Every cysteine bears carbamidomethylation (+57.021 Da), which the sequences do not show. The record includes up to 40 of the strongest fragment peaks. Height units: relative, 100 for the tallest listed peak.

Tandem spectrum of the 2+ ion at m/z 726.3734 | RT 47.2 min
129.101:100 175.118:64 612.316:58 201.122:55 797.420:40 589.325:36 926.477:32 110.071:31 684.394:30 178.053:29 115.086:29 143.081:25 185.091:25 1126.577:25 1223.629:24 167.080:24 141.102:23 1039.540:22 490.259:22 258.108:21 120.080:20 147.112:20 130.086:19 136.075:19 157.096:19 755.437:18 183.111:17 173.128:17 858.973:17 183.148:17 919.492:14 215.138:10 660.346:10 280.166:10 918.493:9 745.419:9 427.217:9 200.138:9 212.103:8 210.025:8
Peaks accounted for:
imm(H) 110.071
internal PS-CO 157.096
internal PS-H2O 167.080
y1 175.118
internal PS 185.091
a2 201.122
internal PSLE 427.217
y4 490.259
y5 589.325
y11 2+ 612.316
y12-NH3 2+ 660.346
y7 797.420
y9 1039.540
y10 1126.577
y11 1223.629
Hits:
1) DLPSLEAHVSVER - 99%
Mods: none; Molecular formula: C62H102N18O22; Calculated mass: 1450.7416 Da; Mass error: -6.4 ppm; Explained intensity: 47%; Backbone bonds with an ion: 7 of 12

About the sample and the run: Sampled organism(s): Streptomyces coelicolor A3(2). The sample: strain: A3(2); material: 70S ribosome fraction; genotype: wblC deletion mutant; treatment: tetracycline; dose: 0.25 µg/ml; time: 2 h. Protease: trypsin. The mass spectrometer used was Q Exactive, with HCD as the fragmentation method.